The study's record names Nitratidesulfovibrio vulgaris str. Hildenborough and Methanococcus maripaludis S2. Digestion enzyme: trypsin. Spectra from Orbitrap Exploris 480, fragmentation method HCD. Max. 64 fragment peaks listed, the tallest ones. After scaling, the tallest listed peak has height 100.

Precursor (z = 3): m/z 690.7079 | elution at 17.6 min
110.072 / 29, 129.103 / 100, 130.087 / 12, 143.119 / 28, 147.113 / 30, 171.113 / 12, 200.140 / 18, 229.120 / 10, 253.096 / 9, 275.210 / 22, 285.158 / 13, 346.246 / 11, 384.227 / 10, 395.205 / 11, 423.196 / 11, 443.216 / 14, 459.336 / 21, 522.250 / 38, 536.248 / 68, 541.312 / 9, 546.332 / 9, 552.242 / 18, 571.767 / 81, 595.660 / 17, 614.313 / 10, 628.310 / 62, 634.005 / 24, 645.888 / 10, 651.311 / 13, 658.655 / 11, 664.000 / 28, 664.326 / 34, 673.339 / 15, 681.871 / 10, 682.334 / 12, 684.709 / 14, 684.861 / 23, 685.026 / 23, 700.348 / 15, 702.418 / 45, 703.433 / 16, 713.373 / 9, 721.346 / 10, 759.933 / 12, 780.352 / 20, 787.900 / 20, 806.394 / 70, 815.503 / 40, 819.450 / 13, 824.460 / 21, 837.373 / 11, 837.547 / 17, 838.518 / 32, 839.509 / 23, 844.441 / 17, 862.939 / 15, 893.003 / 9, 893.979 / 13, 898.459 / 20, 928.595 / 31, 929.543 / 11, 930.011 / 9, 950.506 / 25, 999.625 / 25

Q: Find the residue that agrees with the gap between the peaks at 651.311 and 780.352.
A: Difference 129.041, in line with glutamate (E) (residue mass 129.043).

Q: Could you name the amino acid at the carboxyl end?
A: K, lysine.

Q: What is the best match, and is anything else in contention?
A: AVDHEVEGPHALIGADIAKK
ID confidence: confident

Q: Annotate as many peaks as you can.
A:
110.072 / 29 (imm H), 129.103 / 100 (y1-H2O), 130.087 / 12 (y1-NH3), 143.119 / 28 (a2), 147.113 / 30 (y1), 171.113 / 12 (b2), 200.140 / 18 (AK internal), 229.120 / 10 (EV internal), 253.096 / 9 (DH internal), 275.210 / 22 (y2), 285.158 / 13 (none), 346.246 / 11 (y3), 384.227 / 10 (none), 395.205 / 11 (a4), 423.196 / 11 (b4), 443.216 / 14 (none), 459.336 / 21 (y4), 522.250 / 38 (none), 536.248 / 68 (b10++), 541.312 / 9 (none), 546.332 / 9 (none), 552.242 / 18 (b5), 571.767 / 81 (b11++), 595.660 / 17 (y17+++), 614.313 / 10 (none), 628.310 / 62 (b12++), 634.005 / 24 (y18+++), 645.888 / 10 (y13++), 651.311 / 13 (b6), 658.655 / 11 (none), 664.000 / 28 (none), 664.326 / 34 (none), 673.339 / 15 (none), 681.871 / 10 (none), 682.334 / 12 (none), 684.709 / 14 (p-H2O+++), 684.861 / 23 (b13++), 685.026 / 23 (p-NH3+++), 700.348 / 15 (none), 702.418 / 45 (y7), 703.433 / 16 (none), 713.373 / 9 (b14++), 721.346 / 10 (none), 759.933 / 12 (y15++), 780.352 / 20 (b7), 787.900 / 20 (none), 806.394 / 70 (b16++), 815.503 / 40 (y8), 819.450 / 13 (none), 824.460 / 21 (y16++), 837.373 / 11 (b8), 837.547 / 17 (none), 838.518 / 32 (none), 839.509 / 23 (none), 844.441 / 17 (none), 862.939 / 15 (b17++), 893.003 / 9 (y17++), 893.979 / 13 (none), 898.459 / 20 (b18++), 928.595 / 31 (y9), 929.543 / 11 (none), 930.011 / 9 (none), 950.506 / 25 (y18++), 999.625 / 25 (y10)